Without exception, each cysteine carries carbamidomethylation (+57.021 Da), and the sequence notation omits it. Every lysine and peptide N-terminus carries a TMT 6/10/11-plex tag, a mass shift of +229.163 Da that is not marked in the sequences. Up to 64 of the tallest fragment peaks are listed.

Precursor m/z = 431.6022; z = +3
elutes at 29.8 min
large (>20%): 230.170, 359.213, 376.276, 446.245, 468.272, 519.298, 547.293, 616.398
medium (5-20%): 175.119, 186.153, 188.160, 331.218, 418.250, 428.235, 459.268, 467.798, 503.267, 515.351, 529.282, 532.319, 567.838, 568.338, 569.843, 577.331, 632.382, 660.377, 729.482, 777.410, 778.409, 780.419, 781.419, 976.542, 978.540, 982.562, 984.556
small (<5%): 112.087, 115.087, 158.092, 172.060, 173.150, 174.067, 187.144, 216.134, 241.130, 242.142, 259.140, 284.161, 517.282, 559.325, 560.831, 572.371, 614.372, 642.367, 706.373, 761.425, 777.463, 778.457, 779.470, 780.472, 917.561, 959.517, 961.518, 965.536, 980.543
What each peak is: {"immonium R-17": 112.087, "intact tag": 230.170, "a1": 331.218, "b1": 359.213, "y1": 376.276, "a2": 418.250, "b2-18": 428.235, "b2": 446.245, "b6^2": 459.268, "y6^2": 467.798, "y2-17": 515.351, "a3": 519.298, "b3-18": 529.282, "b3": 547.293, "y3-17": 616.398, "a4": 632.382, "b4-18": 642.367, "b4": 660.377, "y4-17": 729.482, "b5": 761.425, "y6-17": 917.561}
What it could be:
1. ESTITRK [high]
Modifications: only the fixed ones; Elemental formula: C50[13C]8H103N13[15N]2O17; Mass error: -1.4 ppm; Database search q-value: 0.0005; Source protein: Fatty acid-binding protein 5 (Fabp5, Q05816); Protein positions: 104-110; Species: Mus musculus; Precursor neutral mass: 1291.785 Da; Residues the ladder does not order: none

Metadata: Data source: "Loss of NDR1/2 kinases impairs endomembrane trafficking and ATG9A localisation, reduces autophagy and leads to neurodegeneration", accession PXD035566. Biological source: Mus musculus. Proteolysis: trypsin. Data were collected with HCD fragmentation on Orbitrap Eclipse.